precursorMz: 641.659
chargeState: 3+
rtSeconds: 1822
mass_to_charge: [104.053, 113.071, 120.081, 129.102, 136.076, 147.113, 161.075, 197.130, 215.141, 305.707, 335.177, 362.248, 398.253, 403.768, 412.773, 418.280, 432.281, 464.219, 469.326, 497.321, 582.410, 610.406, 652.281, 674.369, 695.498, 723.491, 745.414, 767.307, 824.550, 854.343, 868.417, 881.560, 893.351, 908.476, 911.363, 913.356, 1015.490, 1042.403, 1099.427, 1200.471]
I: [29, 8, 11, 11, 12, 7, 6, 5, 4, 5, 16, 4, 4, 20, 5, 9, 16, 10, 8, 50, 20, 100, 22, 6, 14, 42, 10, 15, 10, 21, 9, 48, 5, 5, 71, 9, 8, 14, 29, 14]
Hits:
#1 RALGVILTGMGSDGMEGMK (confidence 99%)
Modified residues: none
Chemical formula: C79H139N23O26S3
Matched intensity: 85%
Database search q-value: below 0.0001
Protein match: Protein-glutamate methylesterase/protein-glutamine glutaminase 2 (cheB2, P62637)
Organism: Nitratidesulfovibrio vulgaris
Measured neutral mass: 1921.955 Da
Peak assignments:
104.053 imm. M
129.102 y1-H2O+
147.113 y1+
197.130 LT-H2O internal
215.141 LT internal
305.707 b6++
335.177 y3+
362.248 b7++
398.253 b4+
403.768 b8-H2O++
412.773 b8++
432.281 b9-H2O++
464.219 y4+
469.326 a5+
497.321 b5+
582.410 a6+
610.406 b6+
652.281 y6+
695.498 a7+
723.491 b7+
767.307 y7+
854.343 y8+
881.560 b9+
893.351 y9-H2O+
911.363 y9+
1042.403 y10+
1099.427 y11+
1200.471 y12+

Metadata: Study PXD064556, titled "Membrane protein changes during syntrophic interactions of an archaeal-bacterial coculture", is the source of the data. The study's record names Nitratidesulfovibrio vulgaris str. Hildenborough and Methanococcus maripaludis S2. The enzyme used for digestion was trypsin. Fragmentation: HCD; instrument: Orbitrap Exploris 480.